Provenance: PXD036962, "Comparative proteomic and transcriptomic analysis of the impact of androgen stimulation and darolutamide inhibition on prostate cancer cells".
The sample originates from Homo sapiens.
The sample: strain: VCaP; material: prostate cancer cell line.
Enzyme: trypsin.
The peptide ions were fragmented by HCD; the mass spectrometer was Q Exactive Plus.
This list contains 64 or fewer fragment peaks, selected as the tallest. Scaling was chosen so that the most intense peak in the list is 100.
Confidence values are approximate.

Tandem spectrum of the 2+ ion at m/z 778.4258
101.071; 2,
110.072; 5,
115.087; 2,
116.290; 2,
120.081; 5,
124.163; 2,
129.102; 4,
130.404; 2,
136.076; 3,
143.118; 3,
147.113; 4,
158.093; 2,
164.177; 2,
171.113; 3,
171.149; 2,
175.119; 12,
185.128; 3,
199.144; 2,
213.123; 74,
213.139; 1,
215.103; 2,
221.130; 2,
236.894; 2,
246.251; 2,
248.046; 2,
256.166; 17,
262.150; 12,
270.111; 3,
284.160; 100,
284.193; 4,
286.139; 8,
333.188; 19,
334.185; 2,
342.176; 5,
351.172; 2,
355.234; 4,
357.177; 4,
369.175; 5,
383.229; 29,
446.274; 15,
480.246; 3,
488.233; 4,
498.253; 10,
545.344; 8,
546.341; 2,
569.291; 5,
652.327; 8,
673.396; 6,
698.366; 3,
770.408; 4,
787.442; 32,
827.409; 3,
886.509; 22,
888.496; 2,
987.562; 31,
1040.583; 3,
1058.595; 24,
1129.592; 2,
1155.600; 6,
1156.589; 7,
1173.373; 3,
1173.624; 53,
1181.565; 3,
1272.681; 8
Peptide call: [Formyl]-LAAVDATVNQVLASR - 90%
Molecular formula: C66H114N20O23; Theoretical neutral mass: 1554.8366 Da; Precursor error: +0.3 ppm; Intensity explained: 87%; Cleavages seen: 13 of 14; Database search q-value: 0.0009; Species: Homo sapiens; Neutral mass: 1554.837 Da
What each peak is: 284.160 is b3, 213.123 is b2, 1173.624 is y11, 787.442 is y7, 987.562 is y9, 383.229 is b4, 1058.595 is y10, 886.509 is y8, 333.188 is y3, 256.166 is a3, 446.274 is y4, 262.150 is y2, 175.119 is y1, 498.253 is b5, 1272.681 is y12, 652.327 is b7-H2O, 286.139 is internal-AVD, 545.344 is y5, 1156.589 is y11-NH3, 673.396 is y6, 1155.600 is y11-H2O, 569.291 is b6, 342.176 is internal-VNQ, 357.177 is internal-AAVD, 770.408 is y7-NH3, 355.234 is a4, 1040.583 is y10-H2O, 171.113 is internal-AV, 480.246 is b5-H2O, 185.128 is a2, 143.118 is internal-AV-CO, 215.103 is internal-VD, 101.071 is Imm-Q, 158.093 is y1-NH3